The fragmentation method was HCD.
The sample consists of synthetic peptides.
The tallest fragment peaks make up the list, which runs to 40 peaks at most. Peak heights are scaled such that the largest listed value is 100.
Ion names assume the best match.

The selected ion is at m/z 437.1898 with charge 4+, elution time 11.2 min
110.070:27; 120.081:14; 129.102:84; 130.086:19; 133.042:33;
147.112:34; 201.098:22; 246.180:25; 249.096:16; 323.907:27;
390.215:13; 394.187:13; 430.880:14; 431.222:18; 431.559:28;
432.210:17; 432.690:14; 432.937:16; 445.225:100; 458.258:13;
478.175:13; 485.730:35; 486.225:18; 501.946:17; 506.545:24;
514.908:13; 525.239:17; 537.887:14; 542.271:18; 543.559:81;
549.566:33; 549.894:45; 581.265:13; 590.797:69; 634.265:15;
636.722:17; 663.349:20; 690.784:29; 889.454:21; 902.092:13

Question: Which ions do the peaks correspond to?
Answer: 147.112 = y1; 246.180 = y2; 663.349 = y5; 889.454 = y7; 445.225 = y7^2; 525.239 = y8^2; 690.784 = y11^2; 506.545 = y12^3; 549.566 = y13^3; 129.102 = y1-H2O; 130.086 = y1-NH3; 432.690 = p-H2O^4; 432.937 = p-NH3^4; 110.070 = immonium H; 133.042 = immonium C(cam)

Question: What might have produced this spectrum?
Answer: VEHNGC[+57.0215]C[+57.0215]PEC[+57.0215]KEVK
Estimated probability: 99%

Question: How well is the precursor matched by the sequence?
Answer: The computed m/z is 437.1906; the error is therefore -1.7 ppm.

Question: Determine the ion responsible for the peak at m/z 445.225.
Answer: m/z 445.225 represents y7^2, namely the last 7 residues (PECKEVK), charge 2+.

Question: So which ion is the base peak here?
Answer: That peak, m/z 445.225, is y7^2: the last 7 residues (PECKEVK), charge 2+.